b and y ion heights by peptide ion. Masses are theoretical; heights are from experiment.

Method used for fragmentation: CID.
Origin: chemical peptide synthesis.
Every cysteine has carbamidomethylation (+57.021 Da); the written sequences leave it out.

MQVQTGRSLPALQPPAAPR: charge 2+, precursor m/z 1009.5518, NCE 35
-----
1887.056; 1 y18
1843.985; 3 b18
1746.932; 15 b17
1675.895; 7 b16
1659.929; 1 y16
1604.858; 1 b15
1531.870; 2 y15
1507.805; 1 b14
1430.823; 2 y14
1410.752; 100 b13
1373.801; 2 y13
1282.694; 22 b12
1217.700; 47 y12
1169.609; 8 b11
1130.668; 24 y11
1098.572; 1 b10
1017.584; 64 y10
1001.520; 42 b9
922.496; 3 b18^2
920.531; 10 y9
888.436; 15 b8
880.002; 15 y17^2
873.970; 6 b17^2
849.494; 9 y8
838.451; 6 b16^2
830.468; 5 y16^2
801.404; 23 b7
766.439; 5 y15^2
754.406; 1 b14^2
736.410; 10 y7
715.915; 9 y14^2
687.404; 5 y13^2
645.302; 1 b6
641.850; 2 b12^2
609.354; 7 y12^2
608.352; 64 y6
588.281; 3 b5
585.308; 2 b11^2
565.838; 2 y11^2
549.790; 3 b10^2
511.299; 6 y5
509.296; 1 y10^2
501.263; 2 b9^2
487.233; 3 b4
359.175; 3 b3
343.209; 2 y3
-----

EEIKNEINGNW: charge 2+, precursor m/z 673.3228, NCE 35
-----
1216.596; 2 y10
1141.548; 36 b10
1087.553; 23 y9
1027.505; 12 b9
974.469; 50 y8
970.484; 40 b8
856.441; 100 b7
846.374; 30 y7
743.357; 25 b6
732.331; 8 y6
614.314; 9 b5
603.289; 27 y5
571.278; 26 b10^2
544.280; 19 y9^2
514.256; 4 b9^2
500.271; 7 b4
490.204; 78 y4
487.738; 2 y8^2
376.162; 32 y3
372.182; 15 b6^2
372.177; 15 b3
319.140; 21 y2
259.092; 17 b2
205.097; 22 y1
-----

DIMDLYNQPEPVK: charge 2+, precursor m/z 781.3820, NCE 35
-----
1415.651; 26 b12
1333.646; 8 y11
1316.583; 1 b11
1219.530; 24 b10
1202.605; 33 y10
1090.487; 3 b9
1087.578; 17 y9
993.435; 61 b8
974.494; 79 y8
865.376; 12 b7
811.431; 60 y7
751.333; 39 b6
697.388; 20 y6
667.326; 54 y11^2
601.806; 3 y10^2
588.270; 32 b5
569.329; 100 y5
544.293; 2 y9^2
487.751; 1 y8^2
475.186; 16 b4
472.277; 3 y4
406.219; 1 y7^2
360.159; 6 b3
349.198; 1 y6^2
343.234; 27 y3
246.181; 1 y2
229.118; 2 b2
-----

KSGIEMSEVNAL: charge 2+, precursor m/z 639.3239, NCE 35
-----
1149.546; 6 y11
1146.546; 5 b11
1075.509; 15 b10
1062.514; 1 y10
1005.492; 1 y9
961.466; 26 b9
892.408; 5 y8
862.398; 12 b8
763.365; 4 y7
733.355; 6 b7
646.323; 8 b6
632.325; 3 y6
573.777; 100 b11^2
545.293; 4 y5
538.258; 13 b10^2
515.282; 12 b5
481.237; 2 b9^2
416.250; 4 y4
386.240; 7 b4
367.181; 1 b7^2
317.182; 7 y3
273.156; 1 b3
216.134; 1 b2
203.139; 3 y2
-----

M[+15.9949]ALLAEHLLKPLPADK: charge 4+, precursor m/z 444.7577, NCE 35
-----
1136.650; 1 b10
1008.555; 3 b9
994.630; 1 y9
895.471; 1 b8
881.545; 1 y8
815.455; 1 b15^2
782.387; 1 b7
779.472; 1 y14^2
768.461; 1 y7
757.942; 1 b14^2
722.930; 13 y13^2
673.897; 3 b12^2
666.388; 33 y12^2
645.328; 2 b6
640.366; 13 y6
630.869; 6 y11^2
617.355; 1 b11^2
568.828; 1 b10^2
566.348; 11 y10^2
543.973; 33 b15^3
543.663; 33 y15^3
519.984; 96 y14^3
516.285; 2 b5
505.630; 1 b14^3
504.781; 1 b9^2
497.818; 8 y9^2
482.289; 100 y13^3
449.600; 9 b12^3
448.239; 1 b8^2
445.248; 1 b4
444.594; 1 y12^3
441.276; 1 y8^2
430.230; 50 y4
420.915; 10 y11^3
391.697; 6 b7^2
384.734; 2 y7^2
379.555; 1 b10^3
377.901; 16 y10^3
333.177; 4 y3
332.215; 11 y9^3
332.164; 11 b3
320.687; 16 y6^2
294.520; 1 y8^3
272.160; 1 y5^2
262.140; 1 y2
219.080; 9 b2
215.618; 11 y4^2
167.092; 1 y3^2
147.113; 3 y1
-----